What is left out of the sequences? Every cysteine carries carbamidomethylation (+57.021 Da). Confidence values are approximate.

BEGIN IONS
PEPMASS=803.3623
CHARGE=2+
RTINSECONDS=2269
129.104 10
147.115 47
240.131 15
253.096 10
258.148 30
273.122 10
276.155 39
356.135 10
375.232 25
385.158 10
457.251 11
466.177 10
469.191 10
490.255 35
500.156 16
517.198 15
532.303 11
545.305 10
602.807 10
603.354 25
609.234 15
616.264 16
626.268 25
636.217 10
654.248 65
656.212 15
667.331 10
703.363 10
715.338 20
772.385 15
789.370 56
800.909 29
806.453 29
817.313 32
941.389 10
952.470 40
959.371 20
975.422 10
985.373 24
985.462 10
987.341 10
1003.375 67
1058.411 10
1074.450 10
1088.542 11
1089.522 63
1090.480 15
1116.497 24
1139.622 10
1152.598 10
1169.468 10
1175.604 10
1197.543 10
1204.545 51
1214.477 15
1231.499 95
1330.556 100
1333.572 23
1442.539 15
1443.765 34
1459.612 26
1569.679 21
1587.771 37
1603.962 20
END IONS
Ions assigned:
147.115 → y1 +K
276.155 → y2 +E
490.255 → y4 +DV
952.470 → y7 +YWL
1089.522 → y8 +H
1204.545 → y9 +D
273.122 → b3 +SGQ
517.198 → b5 +ED
654.248 → b6 +H
817.313 → b7 +Y
1003.375 → b8 +W
1231.499 → b10 +LD
616.264 → b10++
1330.556 → b11 +V
1459.612 → b12 +E
129.104 → y1-H2O
258.148 → y2-H2O
772.385 → y6-NH3
500.156 → b5-NH3
985.373 → b8-H2O
1214.477 → b10-NH3
Matches: {"SGQEDHYWLDVEK": "99%"}
Error: -0.4 ppm
Cleavages seen: 10 of 12
From protein: Aminopeptidase N (Anpep, P97449)
Species: Mus musculus
Observed mass: 1604.710 Da
Order taken from the database: S1-Q3

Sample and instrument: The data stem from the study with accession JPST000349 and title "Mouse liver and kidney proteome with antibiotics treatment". The sample was taken from Mus musculus. For digestion, trypsin was used. Acquisition was done on TripleTOF 5600.